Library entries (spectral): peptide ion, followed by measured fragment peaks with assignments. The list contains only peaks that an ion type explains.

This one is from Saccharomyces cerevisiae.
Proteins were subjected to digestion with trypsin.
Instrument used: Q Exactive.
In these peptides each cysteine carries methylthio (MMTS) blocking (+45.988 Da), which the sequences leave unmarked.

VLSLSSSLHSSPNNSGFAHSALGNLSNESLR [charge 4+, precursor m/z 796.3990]
282.18 42 b3-H2O
300.19 38 b3
375.24 10 y3
539.28 18 y15+++
618.32 40 y5
699.35 24 y13++
705.35 87 y6
712.36 28 b14++
799.39 31 y23+++
818.43 69 y7
924.11 8 y27+++
924.44 25 y27+++ isotope
932.47 24 y8
989.49 100 y9
990.80 38 y29+++
1043.01 35 y20++
1078.01 10 y21-NH3++
1086.52 28 y21++
1102.58 60 y10
1121.03 8 y22-H2O++
1130.03 35 y22++
1173.62 54 y11
1190.07 10 y23-NH3++
1198.55 32 y23++
1260.65 94 y12
1397.72 31 y13
Certainty: confident, 99%

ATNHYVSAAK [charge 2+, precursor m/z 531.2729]
84.08 78 immonium K-NH3
110.07 26 immonium H
129.10 85 y1-H2O
130.09 48 y1-NH3
147.11 100 y1
218.15 43 y2
376.22 17 y4
396.20 17 a4
424.19 15 b4
445.23 17 y8++
475.29 17 y5
587.26 16 b5
638.35 26 y6
775.41 17 y7
826.39 18 b8-H2O
889.46 19 y8
Certainty: confident, 99%

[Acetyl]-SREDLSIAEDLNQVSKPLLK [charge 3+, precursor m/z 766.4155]
173.13 38 int. LS-CO
183.15 18 int. PL-CO
201.12 41 int. LS
211.14 11 int. PL
216.13 9 int. SK
243.11 12 int. NQ
260.20 17 y2
272.16 15 int. SIA
316.11 37 int. AED
343.16 12 int. DLN
470.33 77 y4
643.30 15 b5
685.46 49 y6
712.33 38 b6-H2O
730.34 53 b6
784.53 19 y7
843.41 74 b7
914.46 41 b8
1026.63 28 y9
1043.50 33 b9
1121.69 84 y10-H2O
1158.52 100 b10
Certainty: confident, 99%

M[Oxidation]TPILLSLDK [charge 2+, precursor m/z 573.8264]
84.08 39 immonium K-NH3
86.10 100 immonium L/I
129.10 30 y1-H2O
130.09 25 y1-NH3
147.11 26 y1
173.13 48 int. LS-CO
183.15 30 int. PI-CO
185.09 16 b2-CH4SO
201.12 16 int. LS
211.14 19 int. PI
221.09 46 a2
249.09 37 b2
262.14 17 y2
324.23 19 int. PIL
437.31 6 int. PILL
449.78 9 y8++
462.25 24 y4
688.43 45 y6
801.50 25 y7
898.56 74 y8
Certainty: confident, 99%